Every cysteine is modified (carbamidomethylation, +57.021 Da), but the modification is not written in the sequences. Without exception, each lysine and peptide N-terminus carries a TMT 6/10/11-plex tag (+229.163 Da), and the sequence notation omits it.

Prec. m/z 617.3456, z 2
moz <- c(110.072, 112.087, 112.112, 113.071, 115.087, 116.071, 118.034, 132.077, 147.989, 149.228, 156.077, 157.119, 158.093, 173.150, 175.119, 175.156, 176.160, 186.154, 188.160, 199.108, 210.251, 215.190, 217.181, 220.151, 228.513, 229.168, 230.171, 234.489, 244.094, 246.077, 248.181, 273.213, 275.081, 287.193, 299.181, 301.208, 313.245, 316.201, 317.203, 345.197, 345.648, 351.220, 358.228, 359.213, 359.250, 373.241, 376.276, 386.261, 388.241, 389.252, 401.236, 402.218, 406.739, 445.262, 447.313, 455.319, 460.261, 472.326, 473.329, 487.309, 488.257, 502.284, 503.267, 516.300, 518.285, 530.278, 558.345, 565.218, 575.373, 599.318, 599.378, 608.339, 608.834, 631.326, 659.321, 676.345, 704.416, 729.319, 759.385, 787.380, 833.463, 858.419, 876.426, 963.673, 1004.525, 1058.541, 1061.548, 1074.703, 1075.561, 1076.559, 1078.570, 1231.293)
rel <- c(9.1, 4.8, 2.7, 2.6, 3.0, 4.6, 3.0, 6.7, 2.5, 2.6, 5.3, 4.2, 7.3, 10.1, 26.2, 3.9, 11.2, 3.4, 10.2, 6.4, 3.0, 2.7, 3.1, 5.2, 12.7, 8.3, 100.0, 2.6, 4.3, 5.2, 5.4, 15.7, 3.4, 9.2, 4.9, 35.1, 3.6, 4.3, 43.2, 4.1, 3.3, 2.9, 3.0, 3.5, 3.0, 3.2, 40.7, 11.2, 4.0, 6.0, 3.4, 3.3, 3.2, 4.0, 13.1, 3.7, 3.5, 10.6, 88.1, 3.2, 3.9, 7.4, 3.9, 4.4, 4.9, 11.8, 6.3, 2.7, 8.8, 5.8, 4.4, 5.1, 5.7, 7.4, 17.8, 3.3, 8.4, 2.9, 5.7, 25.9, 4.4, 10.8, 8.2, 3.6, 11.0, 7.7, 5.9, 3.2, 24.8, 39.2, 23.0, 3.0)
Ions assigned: whole tag (230.171), b1 (287.193), y1-NH3 (359.250), a2 (373.241), y1 (376.276), b2 (401.236), y2 (447.313), a3 (502.284), b3 (530.278), y3-NH3 (558.345), y3 (575.373), precursor-H2O++ (608.339), precursor-NH3++ (608.834), a4 (631.326), b4 (659.321), y4 (704.416), a5 (759.385), b5 (787.380), y5 (833.463), b6 (858.419)
Proposed peptides:
* GNEEQAK (98%)
Mods: only the fixed ones; Formula: C46[13C]8H90N12[15N]2O18; Monoisotopic mass: 1232.6767 Da; Mass error: -0.0 ppm; Backbone bonds with an ion: 6 of 6; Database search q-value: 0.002; Order taken from the database: none

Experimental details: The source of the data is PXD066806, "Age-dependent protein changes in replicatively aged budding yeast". Source species: Saccharomyces cerevisiae. Conditions of this sample: strain: BY4743 (diploid); material: isolated nuclei. The proteins had been digested by trypsin. The instrument in this experiment was Q Exactive.